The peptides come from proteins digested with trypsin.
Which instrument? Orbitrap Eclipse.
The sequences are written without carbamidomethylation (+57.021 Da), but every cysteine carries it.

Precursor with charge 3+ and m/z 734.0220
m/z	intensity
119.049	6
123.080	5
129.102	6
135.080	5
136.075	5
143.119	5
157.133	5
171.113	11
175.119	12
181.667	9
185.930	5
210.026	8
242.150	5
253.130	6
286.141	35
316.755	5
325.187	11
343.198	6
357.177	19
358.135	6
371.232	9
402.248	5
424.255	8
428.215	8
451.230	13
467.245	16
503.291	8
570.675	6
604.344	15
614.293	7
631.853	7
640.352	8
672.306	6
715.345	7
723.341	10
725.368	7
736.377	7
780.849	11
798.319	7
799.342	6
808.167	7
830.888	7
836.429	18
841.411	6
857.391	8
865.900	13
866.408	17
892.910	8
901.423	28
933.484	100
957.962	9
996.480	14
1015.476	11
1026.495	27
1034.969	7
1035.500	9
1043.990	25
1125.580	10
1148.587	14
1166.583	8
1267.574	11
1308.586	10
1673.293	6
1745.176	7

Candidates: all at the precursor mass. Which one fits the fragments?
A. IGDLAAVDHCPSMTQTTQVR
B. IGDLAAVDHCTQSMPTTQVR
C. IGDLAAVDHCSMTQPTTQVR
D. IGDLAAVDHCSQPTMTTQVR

Choice D (IGDLAAVDHCSQPTMTTQVR). The number of matched b and y ions is 15 for A, 15 for B, 15 for C and 19 for D.

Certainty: confident
Explained peaks:
  143.119 a2
  171.113 b2
  175.119 y1
  286.141 b3
  357.177 int GDLA
  402.248 y3
  467.245 y8^2+
  503.291 y4
  604.344 y5
  723.341 y12^2+
  780.849 y13^2+
  836.429 y7
  857.391 y15-17^2+
  865.900 y15^2+
  866.408 y15^2+ iso1
  892.910 y16-17^2+
  901.423 y16^2+
  933.484 y8
  957.962 y17^2+
  1015.476 y18^2+
  1034.969 y19-18^2+
  1043.990 y19^2+
  1148.587 y10
  1267.574 b12
  1308.586 y11
Probable second peptide in the scan: VAATVGQLNYPTPH (2+), giving b3 242.150, y2 253.130, b4 343.198, y4 451.230, y5 614.293, y9 1026.495